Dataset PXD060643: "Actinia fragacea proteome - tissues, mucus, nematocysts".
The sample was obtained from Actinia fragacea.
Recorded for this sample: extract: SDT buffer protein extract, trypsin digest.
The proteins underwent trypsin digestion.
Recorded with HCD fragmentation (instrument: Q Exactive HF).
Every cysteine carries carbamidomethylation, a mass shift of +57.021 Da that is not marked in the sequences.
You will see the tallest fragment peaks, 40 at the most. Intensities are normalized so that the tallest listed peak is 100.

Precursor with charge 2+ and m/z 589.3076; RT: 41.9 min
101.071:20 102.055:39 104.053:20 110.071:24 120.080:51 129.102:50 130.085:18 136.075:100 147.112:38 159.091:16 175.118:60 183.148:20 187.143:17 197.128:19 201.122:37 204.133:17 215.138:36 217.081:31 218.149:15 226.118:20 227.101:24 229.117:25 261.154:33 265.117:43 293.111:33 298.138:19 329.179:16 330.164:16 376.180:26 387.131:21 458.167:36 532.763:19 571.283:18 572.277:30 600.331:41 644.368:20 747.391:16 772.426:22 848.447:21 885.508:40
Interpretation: TDITFPQVEK 99%
Error: -1.7 ppm; Bonds covered: 4 of 9; Protein: 60S acidic ribosomal protein P0 (LOC116299765, A0A6P8IEL0); Position in protein: 255-264; Precursor neutral mass: 1176.601 Da; Termini: one end was not made by the enzyme; Order not fixed by the main ion series: T1-D2, T4-F5, P6-E9
What each peak is: 101.071 imm(Q); 102.055 imm(E); 120.080 imm(F); 129.102 y1-18; 130.085 y1-17; 147.112 y1; 217.081 b2; 330.164 b3; 600.331 y5; 848.447 y7